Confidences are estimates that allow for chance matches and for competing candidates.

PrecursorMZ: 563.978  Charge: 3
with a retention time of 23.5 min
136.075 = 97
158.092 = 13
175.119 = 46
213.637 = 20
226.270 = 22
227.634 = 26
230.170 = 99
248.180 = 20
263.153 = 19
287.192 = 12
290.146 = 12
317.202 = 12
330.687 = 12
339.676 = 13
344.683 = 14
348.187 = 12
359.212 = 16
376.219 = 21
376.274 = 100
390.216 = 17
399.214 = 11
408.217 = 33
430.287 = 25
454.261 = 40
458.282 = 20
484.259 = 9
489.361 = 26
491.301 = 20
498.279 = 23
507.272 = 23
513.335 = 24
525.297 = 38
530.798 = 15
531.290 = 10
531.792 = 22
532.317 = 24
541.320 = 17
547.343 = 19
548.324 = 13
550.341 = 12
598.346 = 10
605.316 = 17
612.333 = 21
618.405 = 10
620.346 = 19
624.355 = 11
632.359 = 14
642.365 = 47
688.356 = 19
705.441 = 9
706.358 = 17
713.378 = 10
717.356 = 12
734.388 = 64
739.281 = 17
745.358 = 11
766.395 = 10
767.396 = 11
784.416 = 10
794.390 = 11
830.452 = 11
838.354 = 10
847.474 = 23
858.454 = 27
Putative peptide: (tmt)-GPNNTANSSEIK(tmt) (99%)
Molecular formula: C65[13C]8H122N18[15N]2O25 | Theoretical neutral mass: 1688.9099 Da | Share of listed intensity explained: 25% | Backbone bonds with an ion: 9 of 11
Fragment assignments:
intact tag	230.170
b1	287.192
y1	376.274
y2	489.361
b3	498.279
y8-H2O(2+)	530.798
y8-NH3(2+)	531.290
b4	612.333
y3	618.405
y4	705.441
b5	713.378
b6-H2O	766.395
b6-NH3	767.396
b6	784.416

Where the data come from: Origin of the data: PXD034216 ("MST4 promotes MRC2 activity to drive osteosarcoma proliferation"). The sample material stems from Homo sapiens. Sample conditions: strain: SaOS-2; material: osteosarcoma cells; tmt mix: MST4 overexpression and empty vector control, three replicates each. Digestion enzyme: trypsin. Acquisition: HCD on Orbitrap Fusion.